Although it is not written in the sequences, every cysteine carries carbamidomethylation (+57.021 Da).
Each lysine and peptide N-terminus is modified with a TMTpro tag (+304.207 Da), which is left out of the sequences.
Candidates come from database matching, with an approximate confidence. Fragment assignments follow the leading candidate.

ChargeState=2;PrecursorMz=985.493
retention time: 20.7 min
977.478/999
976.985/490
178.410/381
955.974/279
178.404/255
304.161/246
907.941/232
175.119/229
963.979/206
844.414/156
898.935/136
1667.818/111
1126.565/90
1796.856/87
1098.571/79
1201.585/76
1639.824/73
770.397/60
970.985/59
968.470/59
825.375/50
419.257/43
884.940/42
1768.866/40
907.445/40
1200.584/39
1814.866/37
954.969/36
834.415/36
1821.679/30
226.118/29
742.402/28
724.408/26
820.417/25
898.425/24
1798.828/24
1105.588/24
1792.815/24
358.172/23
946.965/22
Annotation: y1+ 175.119 | y2+ 304.161 | y7+ 844.414 | y10+ 1200.584 | b1+ 419.257 | b4+ 770.397 | b7+ 1126.565 | a4+ 742.402 | a7+ 1098.571 | prec-NH3++ 976.985 | prec-NH3++ 13C 977.478
What it could be: {"NVTELNEPLSNEER and a sodium ion in place of a proton (+21.982 Da), position not fixed by the fragments": "40%"}
Neutral mass: 1968.971 Da

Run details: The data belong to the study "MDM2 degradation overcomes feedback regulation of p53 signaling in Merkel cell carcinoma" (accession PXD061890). The sample comes from Homo sapiens. Cleavage enzyme: trypsin. Spectra were acquired by HCD fragmentation; the instrument was Orbitrap Fusion Lumos.